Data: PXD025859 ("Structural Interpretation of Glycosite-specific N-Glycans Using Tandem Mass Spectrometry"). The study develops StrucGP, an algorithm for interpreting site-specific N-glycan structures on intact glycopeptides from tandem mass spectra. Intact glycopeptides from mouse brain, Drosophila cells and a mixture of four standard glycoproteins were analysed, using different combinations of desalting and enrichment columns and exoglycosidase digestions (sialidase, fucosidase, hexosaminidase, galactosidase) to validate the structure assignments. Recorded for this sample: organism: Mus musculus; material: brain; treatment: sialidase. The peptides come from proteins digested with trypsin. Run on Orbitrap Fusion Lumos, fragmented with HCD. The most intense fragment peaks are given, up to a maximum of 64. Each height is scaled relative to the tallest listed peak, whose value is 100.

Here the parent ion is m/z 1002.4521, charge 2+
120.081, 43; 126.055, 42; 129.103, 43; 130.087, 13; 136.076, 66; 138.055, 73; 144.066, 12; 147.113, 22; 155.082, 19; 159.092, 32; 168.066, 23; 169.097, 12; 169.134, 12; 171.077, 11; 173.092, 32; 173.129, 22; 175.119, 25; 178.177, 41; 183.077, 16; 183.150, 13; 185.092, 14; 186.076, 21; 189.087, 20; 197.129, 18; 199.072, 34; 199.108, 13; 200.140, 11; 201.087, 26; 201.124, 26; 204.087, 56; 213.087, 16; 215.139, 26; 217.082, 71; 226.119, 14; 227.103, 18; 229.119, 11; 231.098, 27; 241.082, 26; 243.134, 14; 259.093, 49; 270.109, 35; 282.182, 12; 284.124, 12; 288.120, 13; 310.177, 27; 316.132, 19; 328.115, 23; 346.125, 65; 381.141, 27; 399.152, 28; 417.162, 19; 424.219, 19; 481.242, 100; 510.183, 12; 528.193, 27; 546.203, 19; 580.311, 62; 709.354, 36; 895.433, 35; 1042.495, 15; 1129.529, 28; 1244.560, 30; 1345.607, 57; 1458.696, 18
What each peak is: y1 147.11 | y2 310.18 | y3 424.22 | y4 481.24 | y5 580.31 | y6 709.35 | y7 895.43 | y8 1042.50 | y9 1129.53 | y10 1244.56 | y11 1345.61 | y12 1458.70 | b2 201.09 | b3 288.12 | b4 417.16 | b5 546.20 | y1-18 129.10 | y1-17 130.09 | b2-18 183.08 | b3-18 270.11 | b4-18 399.15 | b5-18 528.19 | a2 173.09 | internal SE-28 189.09 | internal IT-18 197.13 | internal SE-18 199.07 | internal EV-28 201.12 | internal IT 215.14 | internal SE 217.08 | internal EV 229.12 | internal EE-28 231.10 | internal EE-18 241.08 | internal EI 243.13 | internal EE 259.09 | internal WE 316.13 | internal SEE-18 328.12 | internal SEE 346.13 | imm(F) 120.08 | imm(Y) 136.08 | imm(W) 159.09
Match: EASEEITDSFWEVGNYK
Confidence in the match: firm, 99%
Formula: C89H126N20O33; Monoisotopic mass: 2002.8796 Da; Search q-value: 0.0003; Source protein: Protein kinase C and casein kinase substrate in neurons protein 1 (Pacsin1, Q61644); Species: Mus musculus